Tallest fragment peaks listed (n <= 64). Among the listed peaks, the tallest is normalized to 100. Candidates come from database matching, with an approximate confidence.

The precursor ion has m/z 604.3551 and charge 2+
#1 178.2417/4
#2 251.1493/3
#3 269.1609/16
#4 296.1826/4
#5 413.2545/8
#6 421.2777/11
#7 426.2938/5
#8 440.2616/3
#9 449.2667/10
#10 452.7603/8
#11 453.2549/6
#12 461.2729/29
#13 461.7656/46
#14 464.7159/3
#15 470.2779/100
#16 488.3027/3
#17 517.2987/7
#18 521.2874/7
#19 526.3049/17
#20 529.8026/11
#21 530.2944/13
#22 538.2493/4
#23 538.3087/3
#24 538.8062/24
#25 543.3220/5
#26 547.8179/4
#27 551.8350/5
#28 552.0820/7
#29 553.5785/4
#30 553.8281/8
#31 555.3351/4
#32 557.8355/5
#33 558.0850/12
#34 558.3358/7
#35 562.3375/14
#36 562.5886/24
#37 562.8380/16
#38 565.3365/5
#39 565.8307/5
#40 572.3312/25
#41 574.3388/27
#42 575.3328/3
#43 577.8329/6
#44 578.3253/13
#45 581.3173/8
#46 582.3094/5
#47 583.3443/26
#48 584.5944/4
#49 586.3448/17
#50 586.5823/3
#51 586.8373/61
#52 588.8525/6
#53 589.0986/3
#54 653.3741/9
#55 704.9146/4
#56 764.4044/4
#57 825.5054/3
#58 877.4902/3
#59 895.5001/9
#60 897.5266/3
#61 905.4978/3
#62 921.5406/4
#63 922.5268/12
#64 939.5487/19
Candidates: {"RRLERLDHL": 0.99}
Theoretical neutral mass: 1206.6945 Da; Matched intensity: 46%; Bonds covered: 6 of 8; Observed mass: 1206.696 Da
Marked peaks:
mz,ion
470.2779,b7 2+
461.7656,b7-NH3 2+
461.2729,b7-H2O 2+
538.8062,b8 2+
939.5487,b7
526.3049,y8 2+
269.1609,y2
530.2944,b8-NH3 2+
922.5268,b7-NH3
529.8026,b8-H2O 2+
653.3741,y5
895.5001,y7
517.2987,y8-H2O 2+
426.2938,b3
296.1826,b2-NH3
555.3351,b4
921.5406,b7-H2O
764.4044,y6-H2O
877.4902,y7-H2O
538.3087,b4-NH3
251.1493,y2-H2O

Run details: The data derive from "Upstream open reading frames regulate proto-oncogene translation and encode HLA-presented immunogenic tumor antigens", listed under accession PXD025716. Organism(s): Homo sapiens. Recorded for this sample: material: CD34-enriched hematopoietic progenitor cells from mobilized blood; clinical group: benign (no hematological malignancy); extract: HLA class I peptides (W6/32 immunoaffinity); method: nano-LC-MS/MS, Orbitrap Fusion Lumos, CID, positive. These peptides were analyzed without prior protease digestion. Fragmentation | CID.